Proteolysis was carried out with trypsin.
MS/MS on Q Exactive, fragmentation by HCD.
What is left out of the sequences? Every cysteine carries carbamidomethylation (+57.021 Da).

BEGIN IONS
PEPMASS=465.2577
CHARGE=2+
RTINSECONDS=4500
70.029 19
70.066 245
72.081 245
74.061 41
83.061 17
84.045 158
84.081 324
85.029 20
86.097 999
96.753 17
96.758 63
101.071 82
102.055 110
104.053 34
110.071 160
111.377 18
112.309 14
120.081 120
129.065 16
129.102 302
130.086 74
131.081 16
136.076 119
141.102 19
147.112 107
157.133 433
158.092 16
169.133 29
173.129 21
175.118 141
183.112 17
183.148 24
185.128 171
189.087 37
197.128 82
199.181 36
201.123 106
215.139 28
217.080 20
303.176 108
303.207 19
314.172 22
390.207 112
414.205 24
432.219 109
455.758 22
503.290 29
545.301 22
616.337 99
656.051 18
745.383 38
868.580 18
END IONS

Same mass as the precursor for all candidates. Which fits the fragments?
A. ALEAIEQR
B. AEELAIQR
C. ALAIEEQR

The answer is A.

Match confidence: high, 99%
Fragment annotation: 175.118 -> y1 | 303.176 -> y2 | 432.219 -> y3 | 545.301 -> y4 | 616.337 -> y5 | 745.383 -> y6 | 185.128 -> b2 | 314.172 -> b3 | 158.092 -> y1-NH3 | 414.205 -> y3-H2O | 157.133 -> a2 | 84.045 -> imm E-H2O | 86.097 -> imm L/I | 101.071 -> imm Q | 102.055 -> imm E